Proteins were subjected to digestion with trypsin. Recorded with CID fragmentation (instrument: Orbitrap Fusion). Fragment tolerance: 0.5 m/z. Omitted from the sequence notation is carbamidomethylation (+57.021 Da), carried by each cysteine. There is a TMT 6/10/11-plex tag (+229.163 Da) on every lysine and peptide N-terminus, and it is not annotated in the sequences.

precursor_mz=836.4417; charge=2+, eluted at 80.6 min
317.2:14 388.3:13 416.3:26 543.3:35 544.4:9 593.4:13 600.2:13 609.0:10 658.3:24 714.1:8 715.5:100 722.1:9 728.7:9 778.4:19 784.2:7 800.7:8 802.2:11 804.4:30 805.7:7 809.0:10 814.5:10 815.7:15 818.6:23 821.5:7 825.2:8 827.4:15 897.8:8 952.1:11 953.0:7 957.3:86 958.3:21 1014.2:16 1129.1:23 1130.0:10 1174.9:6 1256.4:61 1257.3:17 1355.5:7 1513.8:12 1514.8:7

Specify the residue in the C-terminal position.
R (arginine).

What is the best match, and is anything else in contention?
SVPSDSPDDIAALR
Probability correct: 99%

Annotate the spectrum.
y5+ 543.3 | y6+ +D 658.3 | y9+ +SPD 957.3 | y12+ +PSD 1256.4 | y13+ +V 1355.5 | b1+ +S 317.2 | b2+ +V 416.3 | b4+ +PS 600.2 | b5+ +D 715.5 | b6+ +S 802.2 | b8+ +PD 1014.2 | b6-H2O+ 784.2 | a2+ 388.3 | precursor-H2O++ 827.4 | y5+ 13C 544.4 | y9+ 13C 958.3 | y12+ 13C 1257.3

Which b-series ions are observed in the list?
b1, b2, b4, b5, b6 and b8.

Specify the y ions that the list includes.
y5, y6, y9, y12 and y13.

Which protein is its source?
Leucine--tRNA ligase, cytoplasmic (LARS1, Q9P2J5), residues 391 to 404.

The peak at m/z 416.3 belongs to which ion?
m/z 416.3 is b2+: the first 2 residues (SV), charge 1+.